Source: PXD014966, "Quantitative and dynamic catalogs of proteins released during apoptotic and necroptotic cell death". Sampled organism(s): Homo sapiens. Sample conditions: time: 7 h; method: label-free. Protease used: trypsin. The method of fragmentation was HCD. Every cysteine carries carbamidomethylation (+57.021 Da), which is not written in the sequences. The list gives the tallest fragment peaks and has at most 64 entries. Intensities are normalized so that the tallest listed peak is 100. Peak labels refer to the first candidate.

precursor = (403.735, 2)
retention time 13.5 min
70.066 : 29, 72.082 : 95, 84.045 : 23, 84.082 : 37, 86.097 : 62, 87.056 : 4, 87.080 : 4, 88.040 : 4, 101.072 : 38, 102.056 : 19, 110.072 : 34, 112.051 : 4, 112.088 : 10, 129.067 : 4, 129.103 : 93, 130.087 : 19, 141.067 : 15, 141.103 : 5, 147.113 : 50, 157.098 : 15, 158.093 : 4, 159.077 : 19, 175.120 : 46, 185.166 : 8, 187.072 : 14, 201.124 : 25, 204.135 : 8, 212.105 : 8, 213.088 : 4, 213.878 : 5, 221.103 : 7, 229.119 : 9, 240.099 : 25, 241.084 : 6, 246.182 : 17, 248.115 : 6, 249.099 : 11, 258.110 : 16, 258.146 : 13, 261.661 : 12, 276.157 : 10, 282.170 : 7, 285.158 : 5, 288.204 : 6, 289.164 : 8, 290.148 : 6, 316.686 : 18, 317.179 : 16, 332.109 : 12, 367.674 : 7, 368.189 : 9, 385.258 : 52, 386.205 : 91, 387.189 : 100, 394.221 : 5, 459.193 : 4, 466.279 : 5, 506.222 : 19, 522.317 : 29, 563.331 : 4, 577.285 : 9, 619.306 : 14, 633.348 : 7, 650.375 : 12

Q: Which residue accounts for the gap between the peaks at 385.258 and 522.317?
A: The difference is 137.059, which corresponds to histidine (H), residue mass 137.059.

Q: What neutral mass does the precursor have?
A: 805.455 Da, found by subtracting 1.00728 from the m/z and multiplying the difference by 2.

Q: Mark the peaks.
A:
175.120,y1
288.204,y2
385.258,y3
522.317,y4
261.661,y4^2
650.375,y5
157.098,b2
285.158,b3
158.093,y1-17
633.348,y5-17
317.179,y5-17^2
129.103,a2
70.066,immonium P
72.082,immonium V
84.045,immonium Q-17
86.097,immonium L/I
101.072,immonium Q
110.072,immonium H
112.088,immonium R-17

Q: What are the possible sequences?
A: GVQHPLR
Match confidence: 0.95
Not ruled out: none in contention

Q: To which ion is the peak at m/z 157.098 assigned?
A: m/z 157.098 is identified as b2, representing the first 2 residues (GV), charge 1+.